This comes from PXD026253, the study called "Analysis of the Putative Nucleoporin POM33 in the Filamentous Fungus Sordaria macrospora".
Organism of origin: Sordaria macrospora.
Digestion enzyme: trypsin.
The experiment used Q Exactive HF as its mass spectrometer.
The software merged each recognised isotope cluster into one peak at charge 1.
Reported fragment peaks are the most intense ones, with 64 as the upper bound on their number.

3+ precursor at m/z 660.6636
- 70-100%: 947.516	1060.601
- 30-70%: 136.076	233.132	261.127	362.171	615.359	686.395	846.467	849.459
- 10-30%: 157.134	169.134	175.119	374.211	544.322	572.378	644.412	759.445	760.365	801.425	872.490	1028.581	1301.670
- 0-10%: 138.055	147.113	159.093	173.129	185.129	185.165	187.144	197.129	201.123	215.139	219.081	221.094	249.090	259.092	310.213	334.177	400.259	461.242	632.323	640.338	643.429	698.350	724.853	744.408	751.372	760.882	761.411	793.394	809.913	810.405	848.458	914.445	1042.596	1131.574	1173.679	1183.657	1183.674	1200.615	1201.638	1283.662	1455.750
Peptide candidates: {"ALGGSNPTFSAQYAAGQLAR": "90%"}
Mods: none
Chemical formula: C86H134N26O28
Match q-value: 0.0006
Organism: Sordaria macrospora
Measured neutral mass: 1978.969 Da
Fragment assignments:
136.076,immonium Y
157.134,a2
175.119,y1
185.129,b2
544.322,y5
615.359,y6
686.395,y7
698.350,b8
849.459,y8
914.445,b10-18